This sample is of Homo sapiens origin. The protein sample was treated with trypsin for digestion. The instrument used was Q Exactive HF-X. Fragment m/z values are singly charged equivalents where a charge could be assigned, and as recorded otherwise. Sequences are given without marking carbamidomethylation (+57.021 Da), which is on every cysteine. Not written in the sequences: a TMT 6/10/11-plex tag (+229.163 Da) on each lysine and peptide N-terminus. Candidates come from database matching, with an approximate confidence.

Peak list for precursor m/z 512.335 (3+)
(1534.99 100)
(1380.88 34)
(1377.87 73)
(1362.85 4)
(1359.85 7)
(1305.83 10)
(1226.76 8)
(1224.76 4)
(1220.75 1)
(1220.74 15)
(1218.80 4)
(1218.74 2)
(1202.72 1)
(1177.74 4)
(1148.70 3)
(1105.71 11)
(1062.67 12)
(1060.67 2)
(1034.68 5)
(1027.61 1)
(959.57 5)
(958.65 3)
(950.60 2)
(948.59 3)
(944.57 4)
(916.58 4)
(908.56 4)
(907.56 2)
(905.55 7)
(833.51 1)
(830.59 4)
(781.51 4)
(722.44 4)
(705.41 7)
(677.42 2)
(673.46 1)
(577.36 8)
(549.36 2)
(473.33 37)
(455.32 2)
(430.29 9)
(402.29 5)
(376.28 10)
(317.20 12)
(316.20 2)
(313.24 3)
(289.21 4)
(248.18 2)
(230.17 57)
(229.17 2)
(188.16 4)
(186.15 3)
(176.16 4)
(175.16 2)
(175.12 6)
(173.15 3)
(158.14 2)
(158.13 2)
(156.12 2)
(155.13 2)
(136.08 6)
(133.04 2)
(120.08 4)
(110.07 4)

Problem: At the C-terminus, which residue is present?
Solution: Lysine (K)

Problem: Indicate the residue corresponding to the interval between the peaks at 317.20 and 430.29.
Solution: Subtraction gives 113.09, which matches the residue mass of leucine or isoleucine (L/I) (113.08).

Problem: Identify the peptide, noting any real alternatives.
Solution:
1. SIFQKPK | 99%

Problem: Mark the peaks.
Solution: 120.08 is immonium F, 230.17 is tag ion, 289.21 is a1, 317.20 is b1, 376.28 is y1, 402.29 is a2, 430.29 is b2, 455.32 is y2-H2O, 473.33 is y2, 549.36 is a3, 577.36 is b3, 677.42 is a4, 705.41 is b4, 830.59 is y3, 958.65 is y4, 1034.68 is a5, 1062.67 is b5, 1105.71 is y5, 1218.80 is y6, 1534.99 is parent

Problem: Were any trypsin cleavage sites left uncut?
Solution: None were missed.